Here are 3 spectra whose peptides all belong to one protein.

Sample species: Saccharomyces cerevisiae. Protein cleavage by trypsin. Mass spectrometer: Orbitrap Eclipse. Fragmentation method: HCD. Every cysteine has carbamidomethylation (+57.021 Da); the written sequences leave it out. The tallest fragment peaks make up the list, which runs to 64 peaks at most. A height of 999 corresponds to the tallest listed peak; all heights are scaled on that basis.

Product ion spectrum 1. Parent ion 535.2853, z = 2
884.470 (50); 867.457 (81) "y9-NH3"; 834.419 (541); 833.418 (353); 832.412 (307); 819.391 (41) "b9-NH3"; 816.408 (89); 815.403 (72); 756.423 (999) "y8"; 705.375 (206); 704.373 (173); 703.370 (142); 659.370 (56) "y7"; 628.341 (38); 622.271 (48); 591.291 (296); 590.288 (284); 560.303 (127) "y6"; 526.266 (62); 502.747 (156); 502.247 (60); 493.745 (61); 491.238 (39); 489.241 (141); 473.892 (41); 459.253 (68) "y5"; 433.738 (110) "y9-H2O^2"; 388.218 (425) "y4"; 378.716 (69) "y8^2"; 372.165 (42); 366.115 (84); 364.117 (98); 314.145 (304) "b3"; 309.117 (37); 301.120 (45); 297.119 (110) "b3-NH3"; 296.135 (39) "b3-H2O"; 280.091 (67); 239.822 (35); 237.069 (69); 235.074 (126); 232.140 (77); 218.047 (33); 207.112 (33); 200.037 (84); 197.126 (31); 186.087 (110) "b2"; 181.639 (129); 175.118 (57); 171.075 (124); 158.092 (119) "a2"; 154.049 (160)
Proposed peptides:
  NAQPVTAPGSK	99%

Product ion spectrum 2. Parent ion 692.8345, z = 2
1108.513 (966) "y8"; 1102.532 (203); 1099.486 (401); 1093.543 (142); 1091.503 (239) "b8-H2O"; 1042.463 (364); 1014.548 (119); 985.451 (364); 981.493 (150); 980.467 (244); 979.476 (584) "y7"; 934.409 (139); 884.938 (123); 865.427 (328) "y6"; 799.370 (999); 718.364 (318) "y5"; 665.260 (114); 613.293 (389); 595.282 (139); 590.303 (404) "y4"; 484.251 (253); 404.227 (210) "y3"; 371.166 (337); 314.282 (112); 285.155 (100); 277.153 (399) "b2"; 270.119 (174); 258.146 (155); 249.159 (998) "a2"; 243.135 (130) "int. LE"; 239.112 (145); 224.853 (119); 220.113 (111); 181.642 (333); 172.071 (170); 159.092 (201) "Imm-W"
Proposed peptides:
  YLENFQWQTR	99%

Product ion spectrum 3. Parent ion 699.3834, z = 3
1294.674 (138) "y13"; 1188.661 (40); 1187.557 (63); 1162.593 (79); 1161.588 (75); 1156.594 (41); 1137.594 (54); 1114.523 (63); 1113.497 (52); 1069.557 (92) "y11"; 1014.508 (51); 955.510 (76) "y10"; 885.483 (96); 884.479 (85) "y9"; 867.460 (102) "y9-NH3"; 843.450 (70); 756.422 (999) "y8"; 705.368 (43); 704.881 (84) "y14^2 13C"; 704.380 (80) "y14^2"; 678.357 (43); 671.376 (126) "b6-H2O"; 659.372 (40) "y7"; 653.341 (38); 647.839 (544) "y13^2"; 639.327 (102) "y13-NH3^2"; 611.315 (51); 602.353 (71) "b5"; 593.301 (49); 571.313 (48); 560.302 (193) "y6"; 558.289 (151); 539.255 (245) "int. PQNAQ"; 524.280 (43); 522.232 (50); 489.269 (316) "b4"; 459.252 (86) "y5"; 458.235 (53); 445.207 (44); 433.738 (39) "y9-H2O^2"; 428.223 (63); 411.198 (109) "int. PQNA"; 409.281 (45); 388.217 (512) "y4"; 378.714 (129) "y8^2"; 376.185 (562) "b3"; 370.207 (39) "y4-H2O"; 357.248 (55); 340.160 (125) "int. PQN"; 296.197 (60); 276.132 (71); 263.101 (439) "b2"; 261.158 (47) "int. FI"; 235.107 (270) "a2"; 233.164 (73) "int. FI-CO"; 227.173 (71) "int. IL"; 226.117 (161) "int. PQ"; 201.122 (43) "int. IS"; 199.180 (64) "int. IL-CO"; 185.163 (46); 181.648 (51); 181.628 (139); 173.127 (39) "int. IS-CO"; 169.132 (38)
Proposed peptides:
  DFILISLPQNAQPVTAPGSK	99%

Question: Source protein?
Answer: V-type proton ATPase subunit C (VMA5, P31412).

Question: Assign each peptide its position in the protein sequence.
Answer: DFILISLPQNAQPVTAPGSK (10-29), NAQPVTAPGSK (19-29), YLENFQWQTR (110-119).

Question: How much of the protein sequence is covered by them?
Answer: Of the 392 residues in the protein, the peptides cover 30, or 8%.